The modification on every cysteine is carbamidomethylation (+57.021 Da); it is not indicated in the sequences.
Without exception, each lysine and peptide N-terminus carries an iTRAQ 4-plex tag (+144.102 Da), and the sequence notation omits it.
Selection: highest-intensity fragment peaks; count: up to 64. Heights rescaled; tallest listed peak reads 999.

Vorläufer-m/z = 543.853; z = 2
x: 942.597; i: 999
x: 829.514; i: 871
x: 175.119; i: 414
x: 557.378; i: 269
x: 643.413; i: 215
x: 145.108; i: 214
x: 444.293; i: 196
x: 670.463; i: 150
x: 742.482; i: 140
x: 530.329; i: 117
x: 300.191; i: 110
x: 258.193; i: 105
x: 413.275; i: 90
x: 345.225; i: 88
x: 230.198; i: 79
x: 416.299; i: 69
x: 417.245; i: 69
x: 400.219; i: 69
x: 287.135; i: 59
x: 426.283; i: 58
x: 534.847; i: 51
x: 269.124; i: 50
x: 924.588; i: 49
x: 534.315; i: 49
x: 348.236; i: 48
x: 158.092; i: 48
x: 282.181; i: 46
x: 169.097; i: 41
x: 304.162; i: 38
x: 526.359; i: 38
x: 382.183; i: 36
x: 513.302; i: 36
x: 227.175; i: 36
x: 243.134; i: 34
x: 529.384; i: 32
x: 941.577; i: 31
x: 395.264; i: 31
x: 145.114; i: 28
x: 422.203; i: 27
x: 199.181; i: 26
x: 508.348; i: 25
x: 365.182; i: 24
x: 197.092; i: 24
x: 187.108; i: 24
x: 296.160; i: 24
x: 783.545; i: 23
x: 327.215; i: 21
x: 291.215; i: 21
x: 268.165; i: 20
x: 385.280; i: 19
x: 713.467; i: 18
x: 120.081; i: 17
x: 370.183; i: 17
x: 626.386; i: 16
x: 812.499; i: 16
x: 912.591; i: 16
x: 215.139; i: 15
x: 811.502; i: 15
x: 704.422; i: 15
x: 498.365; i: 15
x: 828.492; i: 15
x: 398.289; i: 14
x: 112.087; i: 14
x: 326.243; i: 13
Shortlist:
  LSVLLLER (0.99)
Modifications: only the fixed ones | Chemical formula: C47[13C]3H91N12[15N]O13 | Theoretical neutral mass: 1085.6930 Da | Backbone bonds with an ion: 7 of 7 | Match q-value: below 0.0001 | Order not shown by the fragments: none
Peak labels: 112.087 immonium R-NH3, 145.108 tag ion, 158.092 y1-NH3+, 169.097 internal SV-H2O, 175.119 y1+, 187.108 internal SV, 199.181 internal LL-CO, 215.139 internal LE-CO, 227.175 internal LL, 230.198 a1+, 243.134 internal LE, 258.193 b1+, 282.181 internal SVL-H2O, 287.135 y2-NH3+, 300.191 internal SVL, 304.162 y2+, 326.243 internal VLL, 327.215 b2-H2O+, 345.225 b2+, 400.219 y3-NH3+, 413.275 internal SVLL, 416.299 a3+, 417.245 y3+, 426.283 b3-H2O+, 444.293 b3+, 513.302 y4-NH3+, 529.384 a4+, 530.329 y4+, 534.847 precursor-H2O++, 557.378 b4+, 626.386 y5-NH3+, 643.413 y5+, 670.463 b5+, 742.482 y6+, 783.545 b6+, 811.502 y7-H2O+, 829.514 y7+, 912.591 b7+

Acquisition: The sample was prepared from Mus musculus. Recorded for this sample: material: sperm; itraq mix: Cmtm4 knockout and wild type. The enzyme used for digestion was trypsin. MS used: Q Exactive.